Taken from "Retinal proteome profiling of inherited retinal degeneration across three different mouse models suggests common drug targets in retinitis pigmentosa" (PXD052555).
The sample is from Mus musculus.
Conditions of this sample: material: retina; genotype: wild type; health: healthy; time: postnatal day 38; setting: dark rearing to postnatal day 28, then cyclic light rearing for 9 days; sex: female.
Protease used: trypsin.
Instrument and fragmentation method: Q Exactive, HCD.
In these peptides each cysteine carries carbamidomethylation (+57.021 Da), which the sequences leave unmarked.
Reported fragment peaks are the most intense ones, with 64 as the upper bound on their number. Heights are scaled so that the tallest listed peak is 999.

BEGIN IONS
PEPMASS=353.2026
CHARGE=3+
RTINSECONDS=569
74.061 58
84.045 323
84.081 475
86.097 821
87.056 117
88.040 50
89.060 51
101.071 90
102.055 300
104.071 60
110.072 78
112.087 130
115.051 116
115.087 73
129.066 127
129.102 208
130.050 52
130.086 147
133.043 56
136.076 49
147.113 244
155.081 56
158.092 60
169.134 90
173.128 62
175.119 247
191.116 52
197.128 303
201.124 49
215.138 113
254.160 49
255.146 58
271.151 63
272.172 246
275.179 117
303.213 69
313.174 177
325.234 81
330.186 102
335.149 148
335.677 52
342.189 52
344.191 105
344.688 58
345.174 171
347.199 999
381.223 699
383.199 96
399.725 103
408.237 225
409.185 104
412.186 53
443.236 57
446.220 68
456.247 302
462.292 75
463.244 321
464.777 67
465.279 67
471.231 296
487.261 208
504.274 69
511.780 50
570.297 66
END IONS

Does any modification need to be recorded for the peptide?
Negative.

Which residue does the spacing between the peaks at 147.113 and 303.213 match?
Subtraction gives 156.100, which matches the residue mass of arginine (R) (156.101).

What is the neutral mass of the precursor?
Applying (m/z − 1.00728) × 3 yields 1056.586 Da.

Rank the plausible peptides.
EIRPVCRK, probability 99%

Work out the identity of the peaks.
  147.113 y1+
  74.061 y1++
  303.213 y2+
  463.244 y3+
  330.186 y5++
  408.237 y6++
  464.777 y7++
  456.247 b7++
  129.102 y1-H2O+
  130.086 y1-NH3+
  446.220 y3-NH3+
  399.725 y6-NH3++
  381.223 b3-H2O+
  191.116 b3-H2O++
  102.055 a1+
  215.138 a2+
  347.199 parent-H2O+++
  169.134 internal PV-CO
  197.128 internal PV
  254.160 internal RP
  84.045 E-H2O immonium
  84.081 K-NH3 immonium
  86.097 L/I immonium
  112.087 R-NH3 immonium
  133.043 C(cam) immonium
  465.279 y7++ iso1
Probable second peptide in the scan: NRAEVSQPR [z=3] - y1+ 175.119, b2+ 271.151, y2+ 272.172, b3+ 342.189, b4+ 471.231, y4+ 487.261, b5+ 570.297